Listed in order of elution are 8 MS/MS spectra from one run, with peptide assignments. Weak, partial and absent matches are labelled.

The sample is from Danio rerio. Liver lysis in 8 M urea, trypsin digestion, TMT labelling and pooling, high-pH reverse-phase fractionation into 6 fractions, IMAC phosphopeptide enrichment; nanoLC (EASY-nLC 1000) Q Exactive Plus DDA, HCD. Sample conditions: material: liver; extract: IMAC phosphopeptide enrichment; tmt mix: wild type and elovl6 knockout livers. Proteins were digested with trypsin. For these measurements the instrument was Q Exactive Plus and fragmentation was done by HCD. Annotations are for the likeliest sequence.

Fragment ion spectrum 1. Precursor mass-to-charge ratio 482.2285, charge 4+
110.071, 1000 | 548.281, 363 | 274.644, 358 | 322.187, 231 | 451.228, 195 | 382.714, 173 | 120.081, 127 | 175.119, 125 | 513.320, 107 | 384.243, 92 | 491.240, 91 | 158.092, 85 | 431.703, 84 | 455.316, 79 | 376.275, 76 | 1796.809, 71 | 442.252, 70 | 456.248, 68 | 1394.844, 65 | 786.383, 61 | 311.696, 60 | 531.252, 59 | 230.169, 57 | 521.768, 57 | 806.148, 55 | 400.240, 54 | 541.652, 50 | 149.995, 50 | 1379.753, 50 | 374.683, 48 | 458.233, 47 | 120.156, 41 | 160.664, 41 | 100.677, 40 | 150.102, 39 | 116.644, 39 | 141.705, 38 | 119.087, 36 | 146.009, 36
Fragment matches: y1 +R (175.119), y2 +F (322.187), y3 +E (451.228), y4 +P (548.281), y4(2+) (274.644), y6 +TH (786.383), b4(2+) (374.683), b5(2+) +N (431.703), y1-17 (158.092), y4-17 (531.252), b2-98 (400.240), b3-98 (513.320), b5-98(2+) (382.714), b6-98(2+) (456.248), b7-98(2+) (521.768), imm H (110.071), imm F (120.081), intact tag (230.169)
Peptide call: [TMT6plex]-T[Phospho]SIHNFMTHPEFR
Confidence in the match: tentative, 60%
Other contenders: [TMT6plex]-TS[Phospho]IHNFMTHPEFR - doubtful, 35%
Positional isomers that this scan does not fully resolve.

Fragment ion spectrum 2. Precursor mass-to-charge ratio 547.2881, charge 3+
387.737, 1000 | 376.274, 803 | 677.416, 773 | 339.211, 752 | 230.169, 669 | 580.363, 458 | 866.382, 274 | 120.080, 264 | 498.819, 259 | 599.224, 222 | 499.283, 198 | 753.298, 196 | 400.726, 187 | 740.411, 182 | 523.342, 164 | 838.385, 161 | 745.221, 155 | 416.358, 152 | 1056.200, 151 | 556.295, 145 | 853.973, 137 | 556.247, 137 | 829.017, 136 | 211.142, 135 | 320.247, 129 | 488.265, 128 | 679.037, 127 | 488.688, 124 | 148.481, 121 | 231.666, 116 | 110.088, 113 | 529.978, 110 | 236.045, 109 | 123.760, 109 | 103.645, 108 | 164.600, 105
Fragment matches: y1 +K[TMT6plex] (376.274), y2 +F (523.342), y3 +G (580.363), y4 +P (677.416), y4(2+) (339.211), y5(2+) +P (387.737), b3 +[TMT6plex]-SS[Phospho]D (599.224), b5 +PG (753.298), b6 +L (866.382), a6 (838.385), internal LP (211.142), imm F (120.080), intact tag (230.169)
Peptide call: [TMT6plex]-SS[Phospho]DPGLPPGFK[TMT6plex]
Confidence in the match: leaning, 65%
Other contenders: [TMT6plex]-S[Phospho]SDPGLPPGFK[TMT6plex] - doubtful, 35%
Positional isomers that this scan does not fully resolve.

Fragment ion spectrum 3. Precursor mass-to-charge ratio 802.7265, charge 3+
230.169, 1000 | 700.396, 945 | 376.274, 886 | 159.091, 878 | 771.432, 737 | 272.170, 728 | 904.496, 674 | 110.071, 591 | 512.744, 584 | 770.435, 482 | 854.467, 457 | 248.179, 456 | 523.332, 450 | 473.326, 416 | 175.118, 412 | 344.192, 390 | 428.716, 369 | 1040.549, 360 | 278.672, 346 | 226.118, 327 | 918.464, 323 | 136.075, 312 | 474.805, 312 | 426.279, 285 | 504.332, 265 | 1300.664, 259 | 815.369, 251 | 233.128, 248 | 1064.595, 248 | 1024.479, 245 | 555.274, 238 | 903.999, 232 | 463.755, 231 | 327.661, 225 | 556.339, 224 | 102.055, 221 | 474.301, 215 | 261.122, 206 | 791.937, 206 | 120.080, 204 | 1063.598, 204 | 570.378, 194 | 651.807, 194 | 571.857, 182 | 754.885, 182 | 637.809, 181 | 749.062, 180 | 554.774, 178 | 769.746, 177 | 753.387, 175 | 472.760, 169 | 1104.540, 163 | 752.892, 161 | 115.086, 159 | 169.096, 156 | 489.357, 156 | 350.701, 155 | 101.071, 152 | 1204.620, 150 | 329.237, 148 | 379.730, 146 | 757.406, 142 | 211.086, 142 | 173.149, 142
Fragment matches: y1 +R (175.118), y4 +VVT (474.301), y6 +PE (700.396), y6(2+) (350.701), y7 +A (771.432), y8 +M[Oxidation] (918.464), y9 +W (1104.540), b3(2+) +[TMT6plex]-RST[Phospho] (327.661), b9(2+) (651.807), y8-64 (854.467), y9-64 (1040.549), y11-64 (1300.664), b3-98 (556.339), b3-98(2+) (278.672), b4-98(2+) (344.192), b7-18 (1024.479), b7-98(2+) (472.760), b7-18(2+) (512.744), b9-98 (1204.620), imm E (102.055), imm Y (136.075), imm W (159.091), intact tag (230.169)
Peptide call: [TMT6plex]-RST[Phospho]MVGTPYWM[Oxidation]APEVVTR
Confidence in the match: tentative, 55%
Other contenders: [TMT6plex]-RS[Phospho]TMVGTPYWM[Oxidation]APEVVTR - tentative, 45%
Positional isomers that this scan does not fully resolve.

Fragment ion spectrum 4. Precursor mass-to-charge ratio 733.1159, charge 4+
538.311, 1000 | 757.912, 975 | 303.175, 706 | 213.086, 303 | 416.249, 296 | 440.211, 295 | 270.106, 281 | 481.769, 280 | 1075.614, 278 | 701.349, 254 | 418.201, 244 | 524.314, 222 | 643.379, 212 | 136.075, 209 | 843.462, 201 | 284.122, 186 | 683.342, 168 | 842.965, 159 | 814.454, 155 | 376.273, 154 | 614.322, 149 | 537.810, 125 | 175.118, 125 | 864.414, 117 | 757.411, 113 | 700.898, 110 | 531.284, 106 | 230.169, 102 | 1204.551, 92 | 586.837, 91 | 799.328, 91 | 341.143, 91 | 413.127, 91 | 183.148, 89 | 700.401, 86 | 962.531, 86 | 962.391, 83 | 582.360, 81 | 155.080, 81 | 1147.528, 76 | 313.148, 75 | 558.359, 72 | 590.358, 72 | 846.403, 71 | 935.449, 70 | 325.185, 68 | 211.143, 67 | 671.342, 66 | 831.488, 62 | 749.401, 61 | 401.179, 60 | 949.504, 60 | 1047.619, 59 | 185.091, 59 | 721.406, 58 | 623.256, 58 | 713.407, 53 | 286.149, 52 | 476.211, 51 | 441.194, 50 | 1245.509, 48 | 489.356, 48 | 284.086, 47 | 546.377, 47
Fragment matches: y1 +R (175.118), y2 +Q (303.175), y3 +D (418.201), y4 +I (531.284), y6 +ST[Phospho] (799.328), y7 +Y (962.391), y10 +PDA (1245.509), y10(2+) (623.256), b3 +[TMT6plex]-EK[TMT6plex]D (831.488), b3(2+) (416.249), b4 +M (962.531), b4(2+) (481.769), b5 +I (1075.614), b5(2+) (538.311), b6(2+) +P (586.837), b7(2+) +L (643.379), b8(2+) +N (700.401), b9(2+) +D (757.912), b10(2+) +I (814.454), b11(2+) +G (842.965), y2-17 (286.149), y3-17 (401.179), y5-98 (614.322), y6-98 (701.349), y7-98 (864.414), y8-98 (935.449), y10-98 (1147.528), y11-98 (1204.551), b9-17(2+) (749.401), a5 (1047.619), internal GP (155.080), internal IP-28 (183.148), internal PD-28 (185.091), internal IP (211.143), internal PD (213.086), internal GPD (270.106), internal PDA (284.122), internal PLN (325.185), internal GPDA (341.143), internal PLND (440.211), imm Y (136.075), intact tag (230.169), b8(2+) isotope (700.898), b11(2+) isotope (843.462)
Peptide call: [TMT6plex]-EK[TMT6plex]DMIPLNDIGPDAYST[Phospho]IDQR
Confidence in the match: fairly confident, 90%
Other contenders: [TMT6plex]-EK[TMT6plex]DMIPLNDIGPDAYS[Phospho]TIDQR - doubtful, 10%
Positional isomers that this scan does not fully resolve.

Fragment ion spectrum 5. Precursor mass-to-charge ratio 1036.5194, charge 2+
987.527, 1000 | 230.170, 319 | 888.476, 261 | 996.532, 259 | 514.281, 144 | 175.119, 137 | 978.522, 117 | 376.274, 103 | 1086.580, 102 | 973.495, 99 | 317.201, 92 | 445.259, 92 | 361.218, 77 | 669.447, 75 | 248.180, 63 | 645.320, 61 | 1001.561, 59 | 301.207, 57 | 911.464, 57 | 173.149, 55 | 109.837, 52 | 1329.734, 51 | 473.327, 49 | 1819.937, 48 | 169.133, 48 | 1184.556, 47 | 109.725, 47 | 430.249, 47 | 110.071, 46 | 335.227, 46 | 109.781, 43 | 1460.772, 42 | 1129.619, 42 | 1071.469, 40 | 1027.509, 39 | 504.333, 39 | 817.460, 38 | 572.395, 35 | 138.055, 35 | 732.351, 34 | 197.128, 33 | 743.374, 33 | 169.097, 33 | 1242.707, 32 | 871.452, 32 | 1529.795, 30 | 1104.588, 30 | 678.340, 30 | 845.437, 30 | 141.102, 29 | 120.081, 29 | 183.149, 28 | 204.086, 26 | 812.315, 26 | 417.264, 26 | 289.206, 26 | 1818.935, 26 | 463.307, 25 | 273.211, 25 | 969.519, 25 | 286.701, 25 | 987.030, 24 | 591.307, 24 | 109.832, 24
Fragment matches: y1 +R (175.119), y3 +SV (361.218), y5 +TE (591.307), y6 +S (678.340), y8 +PL (888.476), y9 +I (1001.561), y10 +Q (1129.619), y11 +L (1242.707), y12 +S (1329.734), y13 +M (1460.772), b1 +[TMT6plex]-S (317.201), b2 +Q (445.259), b7 (1071.469), b8 +I (1184.556), y8-17 (871.452), y14-98 (1529.795), b3-98 (514.281), b4-98 (645.320), b5-98 (732.351), b5-18 (812.315), b6-98 (845.437), b7-98 (973.495), b8-98 (1086.580), a1 (289.206), a2 (417.264), parent-98(2+) (987.527), parent-18(2+) (1027.509), intact tag (230.170)
Peptide call: [TMT6plex]-SQS[Phospho]MSLQIPLSTESVR
Confidence in the match: confident, 99%
Other contenders: n/a

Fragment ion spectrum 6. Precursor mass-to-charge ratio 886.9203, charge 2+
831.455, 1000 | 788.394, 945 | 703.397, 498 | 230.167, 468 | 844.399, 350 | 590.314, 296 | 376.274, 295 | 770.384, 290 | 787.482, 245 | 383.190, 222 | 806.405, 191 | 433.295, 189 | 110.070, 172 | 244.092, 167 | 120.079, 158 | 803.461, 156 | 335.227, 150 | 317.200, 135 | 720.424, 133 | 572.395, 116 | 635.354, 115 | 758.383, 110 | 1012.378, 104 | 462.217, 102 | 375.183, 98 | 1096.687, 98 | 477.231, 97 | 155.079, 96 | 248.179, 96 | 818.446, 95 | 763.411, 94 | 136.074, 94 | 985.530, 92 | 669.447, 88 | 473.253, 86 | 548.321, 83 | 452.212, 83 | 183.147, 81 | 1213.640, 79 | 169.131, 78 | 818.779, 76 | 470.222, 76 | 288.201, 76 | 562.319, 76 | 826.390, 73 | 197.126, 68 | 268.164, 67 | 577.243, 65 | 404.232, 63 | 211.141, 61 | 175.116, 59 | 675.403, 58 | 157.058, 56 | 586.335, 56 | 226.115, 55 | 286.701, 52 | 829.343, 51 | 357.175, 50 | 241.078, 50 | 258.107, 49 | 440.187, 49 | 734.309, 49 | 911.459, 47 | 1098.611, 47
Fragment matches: b1 +[TMT6plex]-S (317.200), b2 +C[Carbamidomethyl] (477.231), b3 +L (590.314), b4 +L (703.397), b5 +Q (831.455), b7 +PG (985.530), b8 +L (1098.611), b9 +D (1213.640), y4-98 (375.183), y5-98 (462.217), y6-98 (577.243), y9-98 (844.399), a3 (562.319), a4 (675.403), a5 (803.461), internal PGL (268.164), internal PGLD (383.190), internal PGLDS (470.222), intact tag (230.167)
Peptide call: [TMT6plex]-SC[Carbamidomethyl]LLQPGLDSIS[Phospho]SS
Confidence in the match: doubtful, 35%
Other contenders: [TMT6plex]-SC[Carbamidomethyl]LLQPGLDSISS[Phospho]S - doubtful, 35%; [TMT6plex]-SC[Carbamidomethyl]LLQPGLDS[Phospho]ISSS - doubtful, 20%; [TMT6plex]-SC[Carbamidomethyl]LLQPGLDSISSS[Phospho] - doubtful, 5%
Positional isomers that this scan does not fully resolve.

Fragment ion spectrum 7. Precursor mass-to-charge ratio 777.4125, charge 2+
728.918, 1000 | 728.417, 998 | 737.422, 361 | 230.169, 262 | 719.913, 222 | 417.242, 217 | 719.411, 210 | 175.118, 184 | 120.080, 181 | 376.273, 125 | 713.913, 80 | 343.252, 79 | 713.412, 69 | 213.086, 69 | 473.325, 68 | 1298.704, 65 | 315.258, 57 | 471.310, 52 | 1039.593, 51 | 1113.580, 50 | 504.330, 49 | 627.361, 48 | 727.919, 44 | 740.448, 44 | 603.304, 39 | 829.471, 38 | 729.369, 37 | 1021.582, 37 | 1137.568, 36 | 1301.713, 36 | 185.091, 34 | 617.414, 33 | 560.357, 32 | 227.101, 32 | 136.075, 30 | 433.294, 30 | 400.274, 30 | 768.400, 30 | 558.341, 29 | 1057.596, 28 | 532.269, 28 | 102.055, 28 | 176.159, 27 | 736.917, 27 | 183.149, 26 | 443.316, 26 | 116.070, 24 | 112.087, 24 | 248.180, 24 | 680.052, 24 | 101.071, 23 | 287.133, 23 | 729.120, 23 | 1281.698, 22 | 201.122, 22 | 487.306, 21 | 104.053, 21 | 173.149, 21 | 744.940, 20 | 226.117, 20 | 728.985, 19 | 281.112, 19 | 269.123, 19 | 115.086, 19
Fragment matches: y1 +R (175.118), y3 +IE (417.242), y4 +D (532.269), y5 +A (603.304), y7 +LL (829.471), b1 +[TMT6plex]-L (343.252), b2 +G (400.274), b3 +A (471.310), b4 +S (558.341), b9 (1137.568), y2-17 (287.133), y11-98 (1113.580), b5-98 (627.361), b6-98 (740.448), b9-98 (1039.593), a1 (315.258), a3 (443.316), parent-98(2+) (728.417), parent-18(2+) (768.400), imm E (102.055), imm R-17 (112.087), intact tag (230.169), parent-98(2+) isotope (728.918)
Peptide call: [TMT6plex]-LGASS[Phospho]LLADIER
Confidence in the match: fairly confident, 95%
Other contenders: n/a

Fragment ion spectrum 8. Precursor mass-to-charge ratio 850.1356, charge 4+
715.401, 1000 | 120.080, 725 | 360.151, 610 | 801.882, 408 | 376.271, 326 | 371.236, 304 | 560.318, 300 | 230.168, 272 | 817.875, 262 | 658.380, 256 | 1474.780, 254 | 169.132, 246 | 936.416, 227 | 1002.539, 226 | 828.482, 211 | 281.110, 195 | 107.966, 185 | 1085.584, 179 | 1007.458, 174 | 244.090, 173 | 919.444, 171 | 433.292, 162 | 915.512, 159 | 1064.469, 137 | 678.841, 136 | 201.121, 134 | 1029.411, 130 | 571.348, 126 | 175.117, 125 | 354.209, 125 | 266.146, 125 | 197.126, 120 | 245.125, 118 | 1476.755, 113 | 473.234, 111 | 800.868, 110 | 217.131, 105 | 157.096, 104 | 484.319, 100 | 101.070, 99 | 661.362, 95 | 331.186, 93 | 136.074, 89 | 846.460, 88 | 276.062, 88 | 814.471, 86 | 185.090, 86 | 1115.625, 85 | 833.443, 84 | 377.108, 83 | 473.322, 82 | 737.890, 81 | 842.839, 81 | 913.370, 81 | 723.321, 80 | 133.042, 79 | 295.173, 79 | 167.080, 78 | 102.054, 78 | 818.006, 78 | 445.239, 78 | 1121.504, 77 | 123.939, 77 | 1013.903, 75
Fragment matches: y1 +R (175.117), y3 +PV (371.236), y4 +L (484.319), y5 +S (571.348), y6 +S (658.380), y7 +G (715.401), y8 +I (828.482), y9 +S (915.512), y10 +S (1002.539), y11 +L (1115.625), y14 +PFD (1474.780), y14(2+) (737.890), y17(2+) +S[Phospho]PV (919.444), b4 (560.318), b5 +T (661.362), b7 +C[Carbamidomethyl]D (936.416), b8 +A (1007.458), b9 +G (1064.469), b10 +G (1121.504), y3-17 (354.209), internal PV-28 (169.132), internal PV (197.126), internal VT (201.121), internal PF-28 (217.131), internal DAG (244.090), internal PF (245.125), internal C[Carbamidomethyl]D (276.062), internal PFD (360.151), internal TC[Carbamidomethyl]D (377.108), internal PFDL (473.234), imm F (120.080), imm C(cam) (133.042), intact tag (230.168)
Peptide call: [TMT6plex]-GSSVTC[Carbamidomethyl]DAGGGGS[Phospho]TGS[Phospho]PVPFDLSSIGSSLPVR
Confidence in the match: tentative, 40%
Other contenders: [TMT6plex]-GSSVTC[Carbamidomethyl]DAGGGGS[Phospho]TGS[Phospho]PVPFDLSSLGSSLPVR - tentative, 40%; [TMT6plex]-GSSVTC[Carbamidomethyl]DAGGGGST[Phospho]GS[Phospho]PVPFDLSSIGSSLPVR - doubtful, 15%